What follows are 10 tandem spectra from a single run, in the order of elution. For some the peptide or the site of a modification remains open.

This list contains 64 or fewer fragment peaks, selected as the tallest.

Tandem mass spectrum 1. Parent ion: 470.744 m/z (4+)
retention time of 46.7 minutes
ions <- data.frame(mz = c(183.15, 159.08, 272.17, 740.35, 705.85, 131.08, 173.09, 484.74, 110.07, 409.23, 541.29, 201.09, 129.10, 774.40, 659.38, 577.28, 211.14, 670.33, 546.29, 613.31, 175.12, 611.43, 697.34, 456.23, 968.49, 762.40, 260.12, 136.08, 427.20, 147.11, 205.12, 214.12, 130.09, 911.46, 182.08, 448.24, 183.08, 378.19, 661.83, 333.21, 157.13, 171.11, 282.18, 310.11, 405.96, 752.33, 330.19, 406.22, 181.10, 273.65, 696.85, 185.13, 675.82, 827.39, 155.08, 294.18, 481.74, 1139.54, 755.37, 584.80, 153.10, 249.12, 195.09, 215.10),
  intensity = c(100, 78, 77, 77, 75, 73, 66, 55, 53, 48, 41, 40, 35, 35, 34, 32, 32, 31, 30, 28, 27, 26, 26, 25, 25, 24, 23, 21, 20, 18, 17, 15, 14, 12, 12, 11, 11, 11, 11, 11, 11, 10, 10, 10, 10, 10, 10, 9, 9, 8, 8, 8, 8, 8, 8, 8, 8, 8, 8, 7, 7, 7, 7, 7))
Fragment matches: 147.11 = y1, 131.08 = y3^2, 968.49 = b8, 484.74 = b8^2, 541.29 = b9^2, 129.10 = y1-H2O, 130.09 = y1-NH3, 110.07 = imm(H), 136.08 = imm(Y)
Assignment: IFHIVENDLYIDFGGK
Probability correct: 90%
Monoisotopic mass: 1878.9516 Da
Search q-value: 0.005
Source protein: Small ribosomal subunit protein bS1m (MRPS28, Q9Y2Q9)
Species: Homo sapiens
Measured neutral mass: 1878.947 Da

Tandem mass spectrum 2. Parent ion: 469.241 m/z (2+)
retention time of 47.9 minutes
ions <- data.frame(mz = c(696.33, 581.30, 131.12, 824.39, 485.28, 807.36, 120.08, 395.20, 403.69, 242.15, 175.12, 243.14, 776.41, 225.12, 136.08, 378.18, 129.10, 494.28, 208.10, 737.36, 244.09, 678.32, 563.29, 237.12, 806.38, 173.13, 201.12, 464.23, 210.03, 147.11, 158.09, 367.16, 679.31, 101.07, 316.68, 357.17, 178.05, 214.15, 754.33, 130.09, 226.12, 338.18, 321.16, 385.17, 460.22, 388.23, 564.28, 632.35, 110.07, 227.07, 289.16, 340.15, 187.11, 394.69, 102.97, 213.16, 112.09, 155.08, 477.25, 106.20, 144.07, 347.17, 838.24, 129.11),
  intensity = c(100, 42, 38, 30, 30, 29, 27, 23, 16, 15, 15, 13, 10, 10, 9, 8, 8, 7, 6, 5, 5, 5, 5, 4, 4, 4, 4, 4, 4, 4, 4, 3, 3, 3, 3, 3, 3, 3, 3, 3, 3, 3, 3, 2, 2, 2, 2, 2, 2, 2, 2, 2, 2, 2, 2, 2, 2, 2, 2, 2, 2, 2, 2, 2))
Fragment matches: 175.12 = y1, 338.18 = y2, 395.20 = y3, 581.30 = y5, 696.33 = y6, 824.39 = y7, 242.15 = b2, 357.17 = b3, 158.09 = y1-NH3, 321.16 = y2-NH3, 378.18 = y3-NH3, 477.25 = y4-NH3, 563.29 = y5-H2O, 564.28 = y5-NH3, 678.32 = y6-H2O, 679.31 = y6-NH3, 806.38 = y7-H2O, 807.36 = y7-NH3, 403.69 = y7-H2O^2, 225.12 = b2-NH3, 340.15 = b3-NH3, 214.15 = a2, 187.11 = int SV, 244.09 = int QD, 101.07 = imm(Q), 112.09 = imm(R-NH3), 129.11 = imm(R), 136.08 = imm(Y)
Assignment: LQDSVGYR
Probability correct: 99%
Monoisotopic mass: 936.4665 Da
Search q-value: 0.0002
Source protein: Microsomal triglyceride transfer protein large subunit (MTTP, P55157)
Species: Homo sapiens
Measured neutral mass: 936.467 Da

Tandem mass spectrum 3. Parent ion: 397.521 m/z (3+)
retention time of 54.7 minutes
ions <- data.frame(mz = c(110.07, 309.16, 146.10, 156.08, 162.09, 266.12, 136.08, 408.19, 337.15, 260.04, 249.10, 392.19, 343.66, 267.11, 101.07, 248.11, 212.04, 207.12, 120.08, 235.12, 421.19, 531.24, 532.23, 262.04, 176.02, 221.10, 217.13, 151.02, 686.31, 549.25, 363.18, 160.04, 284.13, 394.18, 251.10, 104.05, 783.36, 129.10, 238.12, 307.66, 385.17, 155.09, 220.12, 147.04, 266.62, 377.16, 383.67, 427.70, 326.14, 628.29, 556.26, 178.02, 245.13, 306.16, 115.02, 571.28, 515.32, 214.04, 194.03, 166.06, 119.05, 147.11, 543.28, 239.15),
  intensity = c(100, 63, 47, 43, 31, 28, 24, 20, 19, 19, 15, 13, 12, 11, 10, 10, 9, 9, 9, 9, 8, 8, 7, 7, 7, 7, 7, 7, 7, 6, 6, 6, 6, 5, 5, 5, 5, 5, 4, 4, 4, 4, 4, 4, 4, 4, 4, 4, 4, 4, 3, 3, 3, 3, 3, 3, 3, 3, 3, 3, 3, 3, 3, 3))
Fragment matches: 306.16 = y2, 628.29 = b5, 101.07 = a1, 104.05 = imm(M)
Assignment: QQEELEQMR
Probability correct: 40%
Measured neutral mass: 1189.541 Da

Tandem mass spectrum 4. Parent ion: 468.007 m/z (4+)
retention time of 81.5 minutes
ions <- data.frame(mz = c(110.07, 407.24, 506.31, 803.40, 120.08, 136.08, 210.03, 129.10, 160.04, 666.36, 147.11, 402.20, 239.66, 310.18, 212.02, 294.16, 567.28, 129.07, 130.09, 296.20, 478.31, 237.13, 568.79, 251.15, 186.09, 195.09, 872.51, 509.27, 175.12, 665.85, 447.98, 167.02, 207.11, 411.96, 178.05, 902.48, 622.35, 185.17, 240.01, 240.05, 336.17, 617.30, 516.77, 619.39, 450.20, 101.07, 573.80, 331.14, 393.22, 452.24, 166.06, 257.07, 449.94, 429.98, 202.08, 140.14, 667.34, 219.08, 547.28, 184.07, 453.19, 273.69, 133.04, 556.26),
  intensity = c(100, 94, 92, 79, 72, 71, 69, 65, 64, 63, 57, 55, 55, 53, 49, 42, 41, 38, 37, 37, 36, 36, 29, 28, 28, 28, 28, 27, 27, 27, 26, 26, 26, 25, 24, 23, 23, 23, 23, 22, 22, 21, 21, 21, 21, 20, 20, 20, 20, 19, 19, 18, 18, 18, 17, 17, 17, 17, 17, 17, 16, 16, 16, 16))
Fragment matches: 147.11 = y1, 310.18 = y2, 567.28 = y4, 666.36 = y5, 803.40 = y6, 402.20 = y6^2, 902.48 = y7, 568.79 = y9^2, 407.24 = b4, 506.31 = b5, 619.39 = b6, 129.10 = y1-H2O, 130.09 = y1-NH3, 617.30 = y10-NH3^2, 185.17 = a2, 478.31 = a5, 184.07 = int NS-H2O, 195.09 = int HG, 202.08 = int NS, 237.13 = int VH, 251.15 = int IH, 294.16 = int HGV, 101.07 = imm(Q), 110.07 = imm(H), 120.08 = imm(F), 136.08 = imm(Y)
Assignment: VIHGVINSFVHVEQYK
Probability correct: 99%
Monoisotopic mass: 1867.9945 Da
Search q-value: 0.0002
Source protein: Cullin-2 (CUL2, Q13617)
Species: Homo sapiens
Measured neutral mass: 1867.999 Da

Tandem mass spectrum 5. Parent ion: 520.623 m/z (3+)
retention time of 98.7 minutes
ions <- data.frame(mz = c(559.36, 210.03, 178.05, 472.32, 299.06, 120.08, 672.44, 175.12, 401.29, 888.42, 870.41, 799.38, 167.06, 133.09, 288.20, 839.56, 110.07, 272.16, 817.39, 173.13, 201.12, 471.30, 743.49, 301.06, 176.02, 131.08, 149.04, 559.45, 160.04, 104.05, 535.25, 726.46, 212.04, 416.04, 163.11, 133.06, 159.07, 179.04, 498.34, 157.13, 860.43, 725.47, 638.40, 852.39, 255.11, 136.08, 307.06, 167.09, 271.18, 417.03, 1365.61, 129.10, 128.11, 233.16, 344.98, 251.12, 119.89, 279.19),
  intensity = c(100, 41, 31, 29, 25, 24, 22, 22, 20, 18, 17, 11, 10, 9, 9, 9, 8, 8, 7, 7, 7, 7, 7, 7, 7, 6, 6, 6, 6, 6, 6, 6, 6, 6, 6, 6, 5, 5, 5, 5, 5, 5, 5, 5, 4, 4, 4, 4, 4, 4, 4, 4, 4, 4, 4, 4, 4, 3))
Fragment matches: 175.12 = y1, 288.20 = y2, 401.29 = y3, 472.32 = y4, 559.36 = y5, 672.44 = y6, 743.49 = y7, 817.39 = b8, 888.42 = b9, 271.18 = y2-NH3, 725.47 = y7-H2O, 799.38 = b8-H2O, 870.41 = b9-H2O, 233.16 = a2, 860.43 = a9, 173.13 = int LS-CO, 201.12 = int LS, 272.16 = int SAL, 110.07 = imm(H), 120.08 = imm(F)
Assignment: LFGHSSTSALSAILR
Probability correct: 99%
Monoisotopic mass: 1558.8467 Da
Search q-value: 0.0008
Source protein: E3 ubiquitin-protein ligase HUWE1 (HUWE1, Q7Z6Z7)
Species: Homo sapiens
Measured neutral mass: 1558.847 Da

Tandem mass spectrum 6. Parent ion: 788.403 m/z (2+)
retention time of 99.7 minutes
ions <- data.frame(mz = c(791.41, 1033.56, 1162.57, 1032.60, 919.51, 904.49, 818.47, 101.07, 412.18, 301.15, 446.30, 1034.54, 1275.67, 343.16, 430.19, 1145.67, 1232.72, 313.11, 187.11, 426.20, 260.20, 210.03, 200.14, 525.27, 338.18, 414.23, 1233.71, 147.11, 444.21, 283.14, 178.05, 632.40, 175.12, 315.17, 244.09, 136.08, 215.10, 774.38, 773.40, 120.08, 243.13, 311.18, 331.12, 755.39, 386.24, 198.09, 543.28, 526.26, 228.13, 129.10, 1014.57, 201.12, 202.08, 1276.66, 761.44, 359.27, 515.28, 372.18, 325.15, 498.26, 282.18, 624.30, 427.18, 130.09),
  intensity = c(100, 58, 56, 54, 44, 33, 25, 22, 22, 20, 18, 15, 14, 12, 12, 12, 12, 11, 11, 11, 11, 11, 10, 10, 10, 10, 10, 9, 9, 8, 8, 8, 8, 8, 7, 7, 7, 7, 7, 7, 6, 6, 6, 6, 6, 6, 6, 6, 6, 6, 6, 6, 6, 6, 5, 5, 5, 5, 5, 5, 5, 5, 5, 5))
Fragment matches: 175.12 = y1, 338.18 = y2, 791.41 = y6, 904.49 = y7, 1162.57 = y9, 187.11 = b2, 301.15 = b3, 414.23 = b4, 543.28 = b5, 773.40 = y6-H2O, 774.38 = y6-NH3, 283.14 = b3-H2O, 525.27 = b5-H2O, 386.24 = a4, 515.28 = a5, 315.17 = int SNL, 372.18 = int LEE, 444.21 = int SNLE, 136.08 = imm(Y)
Assignment: VSNLEELPLNEYR
Probability correct: 99%
Monoisotopic mass: 1574.7940 Da
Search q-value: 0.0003
Source protein: Ferroptosis suppressor protein 1 (AIFM2, Q9BRQ8)
Species: Homo sapiens
Measured neutral mass: 1574.791 Da
Likely co-fragmented peptide: VDQSILTGESVSVIK (2+), giving 147.11 = y1, 215.10 = b2, 260.20 = y2, 343.16 = b3, 359.27 = y3, 430.19 = b4, 446.30 = y4, 632.40 = y6, 761.44 = y7, 919.51 = y9, 1032.60 = y10, 1232.72 = y12

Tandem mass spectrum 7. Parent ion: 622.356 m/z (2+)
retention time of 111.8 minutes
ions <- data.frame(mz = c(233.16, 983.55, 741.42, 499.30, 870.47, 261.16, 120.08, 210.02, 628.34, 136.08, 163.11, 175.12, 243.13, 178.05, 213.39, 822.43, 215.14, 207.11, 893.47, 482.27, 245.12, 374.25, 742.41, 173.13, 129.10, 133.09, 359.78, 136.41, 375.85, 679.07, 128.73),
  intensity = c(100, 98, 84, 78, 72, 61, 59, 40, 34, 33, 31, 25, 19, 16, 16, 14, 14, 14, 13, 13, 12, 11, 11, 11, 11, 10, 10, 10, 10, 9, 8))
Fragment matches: 175.12 = y1, 499.30 = y4, 628.34 = y5, 741.42 = y6, 870.47 = y7, 983.55 = y8, 261.16 = b2, 374.25 = b3, 482.27 = y4-NH3, 233.16 = a2, 215.14 = int LE-CO, 243.13 = int LE, 120.08 = imm(F)
Assignment: LFLELEPQVR
Probability correct: 99%
Monoisotopic mass: 1242.6972 Da
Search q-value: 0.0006
Source protein: COP9 signalosome complex subunit 1 (GPS1, Q13098)
Species: Homo sapiens
Measured neutral mass: 1242.697 Da

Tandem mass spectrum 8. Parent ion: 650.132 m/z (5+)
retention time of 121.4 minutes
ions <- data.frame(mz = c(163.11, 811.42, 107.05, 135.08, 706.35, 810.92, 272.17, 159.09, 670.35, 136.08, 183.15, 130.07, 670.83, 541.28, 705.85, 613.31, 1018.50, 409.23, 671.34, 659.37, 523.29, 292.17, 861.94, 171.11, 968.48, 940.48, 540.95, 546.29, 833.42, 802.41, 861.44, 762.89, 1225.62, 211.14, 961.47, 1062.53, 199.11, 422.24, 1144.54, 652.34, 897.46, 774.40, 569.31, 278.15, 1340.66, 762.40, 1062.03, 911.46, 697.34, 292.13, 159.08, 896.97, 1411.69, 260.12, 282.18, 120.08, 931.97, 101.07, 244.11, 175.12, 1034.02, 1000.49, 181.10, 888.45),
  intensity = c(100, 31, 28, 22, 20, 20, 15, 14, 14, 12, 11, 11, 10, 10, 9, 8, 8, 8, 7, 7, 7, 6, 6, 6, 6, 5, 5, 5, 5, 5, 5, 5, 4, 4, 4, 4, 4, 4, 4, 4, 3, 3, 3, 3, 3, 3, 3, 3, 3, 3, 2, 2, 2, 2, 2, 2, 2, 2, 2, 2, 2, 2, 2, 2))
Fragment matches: 199.11 = y3^2, 541.28 = y11^2, 1340.66 = y14, 670.83 = y14^2, 762.89 = y16^2, 861.94 = b15^2, 896.97 = b16-NH3^2, 136.08 = imm(Y), 897.46 = b16-NH3^2+i
Assignment: NNKEPIIEDILNLESSPTASGSSVSPGLYSK
Probability correct: 40%
Measured neutral mass: 3245.624 Da

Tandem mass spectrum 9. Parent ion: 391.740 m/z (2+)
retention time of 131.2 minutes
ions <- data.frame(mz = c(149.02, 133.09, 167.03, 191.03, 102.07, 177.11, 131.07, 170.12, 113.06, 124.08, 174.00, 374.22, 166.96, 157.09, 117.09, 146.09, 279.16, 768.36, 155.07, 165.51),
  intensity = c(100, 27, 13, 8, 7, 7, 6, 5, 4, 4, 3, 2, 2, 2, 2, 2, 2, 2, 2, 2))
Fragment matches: none
Assignment: no reliable match
Measured neutral mass: 781.465 Da

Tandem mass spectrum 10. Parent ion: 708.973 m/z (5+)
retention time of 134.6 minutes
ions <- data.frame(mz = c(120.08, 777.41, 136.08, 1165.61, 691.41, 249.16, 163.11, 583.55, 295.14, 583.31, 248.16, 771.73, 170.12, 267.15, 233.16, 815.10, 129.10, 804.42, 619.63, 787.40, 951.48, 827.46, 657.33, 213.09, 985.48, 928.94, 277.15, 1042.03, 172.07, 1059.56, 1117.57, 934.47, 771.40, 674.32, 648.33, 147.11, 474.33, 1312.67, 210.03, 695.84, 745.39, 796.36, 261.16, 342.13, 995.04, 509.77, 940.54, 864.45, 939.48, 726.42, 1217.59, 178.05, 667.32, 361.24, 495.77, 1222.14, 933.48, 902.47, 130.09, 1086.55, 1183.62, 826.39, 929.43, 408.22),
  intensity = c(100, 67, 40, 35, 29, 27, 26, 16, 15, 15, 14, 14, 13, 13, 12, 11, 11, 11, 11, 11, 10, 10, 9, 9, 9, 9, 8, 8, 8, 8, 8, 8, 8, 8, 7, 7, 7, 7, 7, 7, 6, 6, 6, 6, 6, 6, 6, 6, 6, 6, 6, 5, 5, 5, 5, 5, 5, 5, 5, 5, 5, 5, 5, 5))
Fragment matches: 147.11 = y1, 248.16 = y2, 361.24 = y3, 474.33 = y4, 726.42 = y6, 827.46 = y7, 940.54 = y8, 1183.62 = y10, 1312.67 = y11, 902.47 = y15^2, 995.04 = y17^2, 1059.56 = y18^2, 1165.61 = y20^2, 777.41 = y20^3, 1222.14 = y21^2, 815.10 = y21^3, 277.15 = b2, 804.42 = b8, 951.48 = b9, 129.10 = y1-H2O, 130.09 = y1-NH3, 583.31 = y10-H2O^2, 648.33 = y11-NH3^2, 674.32 = b7-NH3, 787.40 = b8-NH3, 933.48 = b9-H2O, 934.47 = b9-NH3, 249.16 = a2, 172.07 = int GN, 213.09 = int PD, 233.16 = int IF-CO, 261.16 = int IF, 267.15 = int FF-CO, 295.14 = int FF, 342.13 = int PDE, 408.22 = int IFF, 120.08 = imm(F), 136.08 = imm(Y)
Assignment: YLGNATAIFFLPDEGKLQHLENELTHDIITK
Probability correct: 99%
Monoisotopic mass: 3539.8300 Da
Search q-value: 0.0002
Source protein: Alpha-1-antitrypsin (SERPINA1, P01009)
Species: Homo sapiens
Measured neutral mass: 3539.829 Da

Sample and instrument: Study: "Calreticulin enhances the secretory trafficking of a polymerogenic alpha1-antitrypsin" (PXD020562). organism=Homo sapiens. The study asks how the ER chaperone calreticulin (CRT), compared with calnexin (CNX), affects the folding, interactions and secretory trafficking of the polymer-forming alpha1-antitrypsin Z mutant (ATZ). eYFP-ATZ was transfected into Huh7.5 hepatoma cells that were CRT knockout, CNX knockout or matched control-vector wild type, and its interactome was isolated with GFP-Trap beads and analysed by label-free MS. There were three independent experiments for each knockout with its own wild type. Sample details: strain: Huh7.5; material: hepatoma cells; treatment: transfected with eYFP-ATZ; extract: GFP-Trap pull-down of eYFP-ATZ. enzyme=trypsin. The peptide ions were fragmented by HCD.